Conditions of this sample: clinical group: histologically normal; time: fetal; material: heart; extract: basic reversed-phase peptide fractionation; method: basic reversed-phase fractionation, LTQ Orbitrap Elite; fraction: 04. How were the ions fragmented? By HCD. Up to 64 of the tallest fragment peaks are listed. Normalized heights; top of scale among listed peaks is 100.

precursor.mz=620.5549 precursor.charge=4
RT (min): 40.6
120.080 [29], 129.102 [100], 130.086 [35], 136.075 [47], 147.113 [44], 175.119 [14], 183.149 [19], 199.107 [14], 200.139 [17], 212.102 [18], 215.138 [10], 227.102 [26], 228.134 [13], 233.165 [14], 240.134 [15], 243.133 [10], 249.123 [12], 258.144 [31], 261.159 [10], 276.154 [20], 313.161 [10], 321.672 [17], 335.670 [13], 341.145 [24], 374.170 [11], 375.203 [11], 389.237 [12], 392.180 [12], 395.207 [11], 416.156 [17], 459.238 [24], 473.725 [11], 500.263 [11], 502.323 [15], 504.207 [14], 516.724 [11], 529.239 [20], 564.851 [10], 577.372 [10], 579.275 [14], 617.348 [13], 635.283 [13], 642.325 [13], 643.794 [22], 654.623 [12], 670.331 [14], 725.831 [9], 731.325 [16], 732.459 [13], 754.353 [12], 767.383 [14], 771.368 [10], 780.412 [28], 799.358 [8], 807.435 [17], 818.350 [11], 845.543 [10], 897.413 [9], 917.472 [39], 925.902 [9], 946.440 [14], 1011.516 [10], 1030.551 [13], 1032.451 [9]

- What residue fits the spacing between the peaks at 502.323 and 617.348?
  The residue mass of aspartate (D) is 115.027, which matches the gap of 115.025.

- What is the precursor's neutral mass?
  Mass (neutral) 2478.190 Da, computed as (m/z − 1.00728) × 4.

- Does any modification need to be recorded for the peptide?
  Yes. Present: oxidation on M4.

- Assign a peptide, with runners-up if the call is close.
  {"KVAM(+15.99)SHFEPNEYIHYDLLEK": "very strong, 99%"}

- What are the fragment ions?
  129.102 = y1-H2O+, 136.075 = immonium Y, 147.113 = y1+, 917.472 = y7+, 130.086 = y1-NH3+, 258.144 = y2-H2O+, 120.080 = immonium F, 780.412 = y6+, 227.102 = EP internal, 459.238 = y7++, 341.145 = EPN internal, 643.794 = b11++, 276.154 = y2+, 529.239 = IHYD internal, 212.102 = PN internal, 416.156 = HYD internal, 502.323 = y4+, 504.207 = PNEY internal, 670.331 = b6+, 579.275 = b10++, 767.383 = y12++, 199.107 = EP-CO internal, 946.440 = b8+, 335.670 = b6++, 1030.551 = y8+, 617.348 = y5+, 635.283 = b11-NH3++, 392.180 = YDL internal, 389.237 = y3+, 754.353 = PNEYIH internal, 374.170 = FEP internal, 473.725 = b8++, 243.133 = LE internal, 215.138 = LE-CO internal

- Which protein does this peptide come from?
  Aconitate hydratase, mitochondrial (ACO2, Q99798), residues 31 to 50.

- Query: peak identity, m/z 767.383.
  The peak at m/z 767.383 comes from y12++, that is, the last 12 residues (PNEYIHYDLLEK), charge 2+.